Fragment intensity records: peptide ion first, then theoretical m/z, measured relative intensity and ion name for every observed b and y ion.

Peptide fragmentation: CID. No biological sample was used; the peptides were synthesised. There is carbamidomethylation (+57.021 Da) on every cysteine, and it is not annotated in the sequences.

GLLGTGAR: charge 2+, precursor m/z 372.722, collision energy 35
	(461.247,1.00) <y5+>
	(574.331,0.81) <y6+>
	(284.197,0.43) <b3+>
	(287.669,0.42) <y6++>
	(171.113,0.38) <b2+>
	(404.225,0.37) <y4+>
	(303.178,0.19) <y3+>
	(341.218,0.16) <b4+>
	(442.266,0.12) <b5+>
	(175.119,0.04) <y1+>
	(246.156,0.03) <y2+>
	(344.211,0.03) <y7++>
	(499.287,0.01) <b6+>
	(570.325,0.01) <b7+>
	(231.127,0.01) <y5++>

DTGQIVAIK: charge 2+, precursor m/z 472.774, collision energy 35
	(728.466,1.00) <y7+>
	(798.436,0.37) <b8+>
	(331.234,0.36) <y3+>
	(543.386,0.35) <y5+>
	(217.082,0.33) <b2+>
	(430.302,0.27) <y4+>
	(614.314,0.22) <b6+>
	(515.246,0.14) <b5+>
	(402.162,0.13) <b4+>
	(147.113,0.11) <y1+>
	(671.445,0.10) <y6+>
	(685.352,0.09) <b7+>
	(260.197,0.08) <y2+>
	(415.261,0.07) <y8++>
	(364.737,0.05) <y7++>
	(336.226,0.02) <y6++>
	(274.103,0.01) <b3+>
	(272.197,0.01) <y5++>
	(829.514,0.01) <y8+>

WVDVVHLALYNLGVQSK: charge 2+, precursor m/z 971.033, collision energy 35
	(1092.605,1.00) <y10+>
	(1342.748,0.95) <y12+>
	(849.462,0.54) <b7+>
	(1205.689,0.54) <y11+>
	(908.484,0.53) <y8+>
	(1021.568,0.45) <y9+>
	(920.499,0.35) <b8+>
	(745.420,0.34) <y7+>
	(736.378,0.33) <b6+>
	(1033.583,0.31) <b9+>
	(1196.646,0.27) <b10+>
	(1441.816,0.27) <y13+>
	(828.459,0.26) <y15++>
	(1423.773,0.20) <b12+>
	(518.293,0.17) <y5+>
	(500.250,0.15) <b4+>
	(1579.863,0.15) <b14+>
	(671.878,0.14) <y12++>
	(1310.689,0.12) <b11+>
	(401.182,0.11) <b3+>
	(770.946,0.11) <y14++>
	(631.377,0.10) <y6+>
	(599.319,0.08) <b5+>
	(1480.795,0.07) <b13+>
	(1707.922,0.07) <b15+>
	(897.981,0.07) <b16++>
	(362.203,0.05) <y3+>
	(712.390,0.04) <b12++>
	(1655.911,0.04) <y15+>
	(461.272,0.04) <y4+>
	(1540.885,0.04) <y14+>
	(790.435,0.03) <b14++>
	(511.287,0.02) <y9++>
	(286.155,0.02) <b2+>
	(877.994,0.02) <y16++>
	(854.464,0.01) <b15++>
	(1794.954,0.01) <b16+>
	(598.827,0.01) <b10++>
	(655.848,0.01) <b11++>
	(517.295,0.01) <b9++>
	(603.348,0.01) <y11++>
	(1754.980,0.01) <y16+>

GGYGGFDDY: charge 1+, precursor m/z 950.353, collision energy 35
	(769.279,1.00) <b8+>
	(836.310,0.59) <y7+>
	(654.252,0.52) <b7+>
	(673.246,0.44) <y6+>
	(539.225,0.34) <b6+>
	(559.203,0.16) <y4+>
	(616.225,0.13) <y5+>
	(392.156,0.08) <b5+>
	(412.135,0.04) <y3+>
	(297.108,0.04) <y2+>
	(893.331,0.03) <y8+>
	(335.135,0.03) <b4+>
	(278.114,0.01) <b3+>

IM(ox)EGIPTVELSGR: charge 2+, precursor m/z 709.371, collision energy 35
	(858.468,1.00) <y8+>
	(560.275,0.37) <b5+>
	(1157.616,0.14) <y11+>
	(561.299,0.13) <y5+>
	(447.191,0.11) <b4+>
	(1028.573,0.06) <y10+>
	(857.444,0.04) <b8+>
	(390.169,0.04) <b3+>
	(261.127,0.04) <b2+>
	(432.257,0.03) <y4+>
	(652.829,0.02) <y12++>
	(971.552,0.02) <y9+>
	(319.172,0.02) <y3+>
	(986.486,0.01) <b9+>
	(1099.570,0.01) <b10+>
	(660.367,0.01) <y6+>
	(761.415,0.01) <y7+>
	(1186.602,0.01) <b11+>
	(758.375,0.01) <b7+>
	(657.328,0.01) <b6+>
	(232.140,0.01) <y2+>
	(486.280,0.01) <y9++>
	(579.312,0.01) <y11++>
	(1243.624,0.01) <b12+>
	(1304.651,0.01) <y12+>
	(381.211,0.01) <y7++>
	(330.687,0.01) <y6++>

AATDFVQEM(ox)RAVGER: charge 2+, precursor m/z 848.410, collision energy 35
	(669.335,1.00) <y11++>
	(1521.700,0.17) <b14+>
	(834.425,0.15) <y7+>
	(531.289,0.15) <y5+>
	(733.352,0.14) <b7+>
	(361.183,0.10) <y3+>
	(726.849,0.09) <y12++>
	(359.156,0.08) <b4+>
	(460.251,0.08) <y4+>
	(1165.531,0.06) <b10+>
	(506.225,0.06) <b5+>
	(1335.636,0.06) <b12+>
	(417.716,0.06) <y7++>
	(1236.568,0.05) <b11+>
	(605.293,0.05) <b6+>
	(687.390,0.04) <y6+>
	(862.394,0.04) <b8+>
	(546.267,0.04) <y9++>
	(761.354,0.04) <b14++>
	(618.788,0.03) <b11++>
	(482.237,0.03) <y8++>
	(1091.526,0.02) <y9+>
	(1190.595,0.01) <y10+>
	(304.162,0.01) <y2+>
	(1009.430,0.01) <b9+>
	(1392.658,0.01) <b13+>
	(244.129,0.01) <b3+>
	(583.269,0.01) <b10++>
	(963.468,0.01) <y8+>
	(668.322,0.01) <b12++>

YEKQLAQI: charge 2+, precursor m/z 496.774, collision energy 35
	(431.227,1.00) <b7++>
	(700.435,0.66) <y6+>
	(733.388,0.52) <b6+>
	(293.113,0.35) <b2+>
	(662.351,0.32) <b5+>
	(861.446,0.27) <b7+>
	(260.160,0.17) <y2+>
	(331.198,0.17) <y3+>
	(367.198,0.11) <b6++>
	(549.267,0.07) <b4+>
	(421.208,0.05) <b3+>
	(572.340,0.05) <y5+>
	(444.282,0.05) <y4+>
	(829.478,0.04) <y7+>
	(415.243,0.02) <y7++>
	(275.137,0.01) <b4++>

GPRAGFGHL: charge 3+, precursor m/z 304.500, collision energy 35
	(379.209,1.00) <y7++>
	(390.699,0.69) <b8++>
	(326.182,0.56) <y3+>
	(237.129,0.38) <y4++>
	(427.735,0.34) <y8++>
	(473.251,0.30) <y4+>
	(293.658,0.22) <b6++>
	(439.241,0.20) <b5+>
	(322.169,0.19) <b7++>
	(382.220,0.17) <b4+>
	(220.124,0.14) <b5++>
	(265.640,0.10) <y5++>
	(132.102,0.09) <y1+>
	(156.095,0.09) <b3++>
	(311.183,0.08) <b3+>
	(530.272,0.07) <y5+>
	(191.614,0.07) <b4++>
	(155.081,0.06) <b2+>
	(269.161,0.04) <y2+>
	(163.595,0.01) <y3++>
	(586.310,0.01) <b6+>
	(601.309,0.01) <y6+>
	(643.331,0.01) <b7+>

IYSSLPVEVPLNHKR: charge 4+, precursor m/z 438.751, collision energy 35
	(396.900,1.00) <y10+++>
	(496.785,0.31) <y8++>
	(546.320,0.23) <y9++>
	(382.730,0.17) <y6++>
	(331.526,0.13) <y8+++>
	(594.846,0.13) <y10++>
	(564.303,0.13) <b5+>
	(432.264,0.12) <y7++>
	(661.356,0.06) <b6+>
	(492.616,0.05) <y13+++>
	(277.155,0.03) <b2+>
	(451.219,0.02) <b4+>
	(889.467,0.01) <b8+>
	(651.388,0.01) <y11++>
	(255.489,0.01) <y6+++>
	(760.424,0.01) <b7+>
	(364.187,0.01) <b3+>
	(364.549,0.01) <y9+++>
	(288.512,0.01) <y7+++>
	(694.904,0.01) <y12++>
	(526.628,0.01) <b14+++>
	(175.119,0.01) <y1+>
	(764.453,0.01) <y6+>
	(147.429,0.01) <y3+++>
	(303.214,0.01) <y2+>
	(334.204,0.01) <y5++>
	(223.138,0.01) <y5+++>
	(463.605,0.01) <y12+++>
	(554.316,0.01) <y4+>
	(185.443,0.01) <y4+++>
	(667.400,0.01) <y5+>
	(789.438,0.01) <b14++>
	(152.111,0.01) <y2++>
	(863.521,0.01) <y7+>
	(440.273,0.01) <y3+>

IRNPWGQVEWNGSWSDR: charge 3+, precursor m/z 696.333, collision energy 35
	(540.783,1.00) <b9++>
	(633.823,0.84) <b10++>
	(707.311,0.79) <y6+>
	(821.354,0.71) <y7+>
	(1007.433,0.66) <y8+>
	(476.262,0.55) <b8++>
	(682.305,0.46) <y11++>
	(852.382,0.45) <y14++>
	(852.448,0.45) <b7+>
	(563.257,0.37) <y4+>
	(1136.476,0.36) <y9+>
	(1080.558,0.35) <b9+>
	(650.289,0.35) <y5+>
	(504.220,0.33) <y8++>
	(667.367,0.31) <b5+>
	(719.355,0.30) <b12++>
	(377.178,0.28) <y3+>
	(855.910,0.27) <b14++>
	(951.516,0.26) <b8+>
	(618.276,0.21) <y10++>
	(762.871,0.18) <b13++>
	(710.816,0.17) <y12++>
	(426.727,0.16) <b7++>
	(956.940,0.13) <b16++>
	(384.235,0.11) <b3+>
	(909.403,0.10) <y15++>
	(568.741,0.09) <y9++>
	(899.426,0.09) <b15++>
	(724.389,0.09) <b6+>
	(1235.544,0.08) <y10+>
	(290.146,0.07) <y2+>
	(270.192,0.05) <b2+>
	(1266.638,0.04) <b10+>
	(411.180,0.04) <y7++>
	(481.288,0.04) <b4+>
	(987.454,0.03) <y16++>
	(362.698,0.02) <b6++>
	(334.187,0.02) <b5++>
	(1420.624,0.02) <y12+>
	(325.648,0.02) <y5++>
	(354.159,0.01) <y6++>
	(282.132,0.01) <y4++>
	(241.148,0.01) <b4++>